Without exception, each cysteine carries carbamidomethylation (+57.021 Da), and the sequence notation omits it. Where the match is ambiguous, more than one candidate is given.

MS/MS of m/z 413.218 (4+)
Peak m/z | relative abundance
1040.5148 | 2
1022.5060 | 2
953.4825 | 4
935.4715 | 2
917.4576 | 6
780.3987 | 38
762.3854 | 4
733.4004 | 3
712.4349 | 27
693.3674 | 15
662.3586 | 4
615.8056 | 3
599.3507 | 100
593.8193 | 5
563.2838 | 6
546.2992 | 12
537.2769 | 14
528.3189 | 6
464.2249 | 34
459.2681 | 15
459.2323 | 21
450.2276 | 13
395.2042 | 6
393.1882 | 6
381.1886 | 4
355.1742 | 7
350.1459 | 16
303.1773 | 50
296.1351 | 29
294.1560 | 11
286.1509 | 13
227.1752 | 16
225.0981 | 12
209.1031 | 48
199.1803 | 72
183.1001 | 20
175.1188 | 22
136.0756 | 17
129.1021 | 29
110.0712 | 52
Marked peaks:
ion	m/z
immonium H	110.0712
y2	303.1773
b2	209.1031
y7	780.3987
b5	464.2249
b3	296.1351
y1	175.1188
y8 2+	459.2323
y6	693.3674
y4	459.2681
y10 2+	537.2769
y2-NH3	286.1509
y8-H2O 2+	450.2276
y5	546.2992
HS internal	225.0981
GVH internal	294.1560
y8	917.4576
b4	393.1882
y11 2+	593.8193
GVHS internal	381.1886
y7-H2O	762.3854
b8	733.4004
b13-H2O 2+	615.8056
Best candidate: AHSPALGVHSFSGVQR, probability 0.99
Calculated mass: 1648.8434 Da | Explained intensity: 56% | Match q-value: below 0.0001 | Observed mass: 1648.843 Da

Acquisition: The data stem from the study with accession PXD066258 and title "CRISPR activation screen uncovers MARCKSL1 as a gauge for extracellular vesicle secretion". Source species: Homo sapiens. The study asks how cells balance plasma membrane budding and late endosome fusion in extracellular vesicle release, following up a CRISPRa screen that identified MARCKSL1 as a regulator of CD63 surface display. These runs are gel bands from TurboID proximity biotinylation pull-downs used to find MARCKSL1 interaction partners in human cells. Digestion of the proteins employed trypsin. Which fragmentation method? HCD.